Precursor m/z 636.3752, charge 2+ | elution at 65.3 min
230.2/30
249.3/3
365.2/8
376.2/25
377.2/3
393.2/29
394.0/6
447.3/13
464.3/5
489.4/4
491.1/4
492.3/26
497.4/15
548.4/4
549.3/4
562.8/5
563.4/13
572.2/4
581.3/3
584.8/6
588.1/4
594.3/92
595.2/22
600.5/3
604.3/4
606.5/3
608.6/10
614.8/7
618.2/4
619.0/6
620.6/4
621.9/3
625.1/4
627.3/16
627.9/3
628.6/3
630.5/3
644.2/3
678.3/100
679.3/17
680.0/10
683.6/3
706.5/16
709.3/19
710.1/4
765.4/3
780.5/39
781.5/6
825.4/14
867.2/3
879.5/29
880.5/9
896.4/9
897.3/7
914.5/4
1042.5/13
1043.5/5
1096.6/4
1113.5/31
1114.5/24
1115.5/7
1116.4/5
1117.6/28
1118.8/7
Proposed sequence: [+229.1629]-YVADFAK[+229.1629]
Confidence: 99%
Elemental formula: C55[13C]8H96N10[15N]2O15; Calculated monoisotopic mass: 1270.7327 Da; Error: +2.5 ppm; Share of listed intensity explained: 61%; Backbone bonds with an ion: 6 of 6; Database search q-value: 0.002; Neutral mass: 1270.736 Da
Annotation: 678.3: b4 | 594.3: y3 | 780.5: y5 | 393.2: b1 | 879.5: y6 | 492.3: b2 | 376.2: y1 | 595.2: y3 isotope | 709.3: y4 | 679.3: b4 isotope | 627.3: parent-H2O^2+ | 825.4: b5 | 447.3: y2 | 563.4: b3 | 880.5: y6 isotope | 896.4: b6 | 365.2: a1 | 897.3: b6 isotope | 781.5: y5 isotope | 464.3: a2 | 377.2: y1 isotope

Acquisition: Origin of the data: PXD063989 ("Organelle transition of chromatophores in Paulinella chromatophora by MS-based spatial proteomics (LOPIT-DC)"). Biological source: Paulinella chromatophora. Spatial proteomics (LOPIT-DC) of the amoeba Paulinella chromatophora to map protein localisation, including the recently acquired photosynthetic chromatophore organelle. Four independent cultures were lysed and fractionated by differential ultracentrifugation into 10 fractions plus whole cell lysate, which were TMT-labelled and pooled per replicate. Conditions of this sample: material: cells; channels: 10 differential centrifugation fractions plus whole cell lysate. Proteolytic enzyme: trypsin. MS/MS on Orbitrap Fusion Lumos, fragmentation by CID. Fragment tolerance: 0.5 m/z.